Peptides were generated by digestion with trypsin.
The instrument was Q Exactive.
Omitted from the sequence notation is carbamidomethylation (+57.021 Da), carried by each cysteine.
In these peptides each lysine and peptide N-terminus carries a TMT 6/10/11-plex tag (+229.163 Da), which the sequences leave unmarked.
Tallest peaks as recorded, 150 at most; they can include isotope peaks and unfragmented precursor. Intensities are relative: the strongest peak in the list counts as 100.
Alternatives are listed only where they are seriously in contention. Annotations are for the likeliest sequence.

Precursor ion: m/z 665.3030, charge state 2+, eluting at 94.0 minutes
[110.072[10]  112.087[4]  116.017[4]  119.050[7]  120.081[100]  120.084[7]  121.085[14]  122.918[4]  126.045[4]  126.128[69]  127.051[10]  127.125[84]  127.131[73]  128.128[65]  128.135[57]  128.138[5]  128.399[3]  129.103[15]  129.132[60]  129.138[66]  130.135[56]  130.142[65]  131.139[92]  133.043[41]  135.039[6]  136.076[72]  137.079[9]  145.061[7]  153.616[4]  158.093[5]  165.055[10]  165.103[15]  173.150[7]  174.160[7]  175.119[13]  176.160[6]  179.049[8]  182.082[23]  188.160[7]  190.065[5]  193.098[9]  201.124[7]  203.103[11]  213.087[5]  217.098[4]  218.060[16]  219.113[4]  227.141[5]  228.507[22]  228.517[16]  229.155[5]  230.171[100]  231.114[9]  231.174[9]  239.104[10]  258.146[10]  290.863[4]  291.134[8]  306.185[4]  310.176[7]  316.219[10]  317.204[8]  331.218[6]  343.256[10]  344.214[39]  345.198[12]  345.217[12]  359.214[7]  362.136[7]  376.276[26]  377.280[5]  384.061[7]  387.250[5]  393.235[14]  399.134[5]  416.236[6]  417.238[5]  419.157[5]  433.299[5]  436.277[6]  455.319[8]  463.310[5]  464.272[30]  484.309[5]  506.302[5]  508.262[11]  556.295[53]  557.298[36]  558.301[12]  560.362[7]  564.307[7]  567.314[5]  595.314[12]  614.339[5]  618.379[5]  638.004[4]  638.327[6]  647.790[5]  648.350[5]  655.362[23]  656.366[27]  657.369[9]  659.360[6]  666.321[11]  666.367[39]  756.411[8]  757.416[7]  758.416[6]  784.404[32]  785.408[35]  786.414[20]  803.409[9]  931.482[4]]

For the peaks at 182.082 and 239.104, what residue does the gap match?
Taking the difference yields 57.022, in agreement with glycine (G), residue mass 57.021.

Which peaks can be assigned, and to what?
182.082 y1+ +Y, 239.104 y2+ +G, 399.134 y3+ +C, 344.214 b1+ +N, 556.295 b3+ +PD, 655.362 b4+ +V, 784.404 b5+ +E, 931.482 b6+ +F, 316.219 a1+, 756.411 a5+, 120.081 immonium F, 133.043 immonium C(cam), 136.076 immonium Y, 230.171 tag ion, 126.128 reporter, 127.125 reporter, 127.131 reporter, 128.128 reporter, 128.135 reporter, 128.138 reporter, 129.132 reporter, 129.138 reporter, 130.135 reporter, 130.142 reporter, 131.139 reporter, 121.085 immonium F M+1, 137.079 immonium Y M+1, 231.174 tag ion M+1, 345.217 b1+ M+1, 557.298 b3+ M+1, 558.301 b3+ M+2, 757.416 a5+ M+1, 758.416 a5+ M+2

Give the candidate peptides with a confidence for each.
NPDVEFCGY
Estimated confidence: almost certain, 99%
Other candidates: nothing close

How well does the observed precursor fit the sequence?
The deviation from the calculated m/z of 665.3028 is +0.3 ppm.

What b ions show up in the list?
b1, b3, b4, b5 and b6.

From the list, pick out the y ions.
y1, y2 and y3.

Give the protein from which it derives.
DNA-directed RNA polymerases I and III subunit RPAC2 (RPC19, P28000), residues 83 to 91.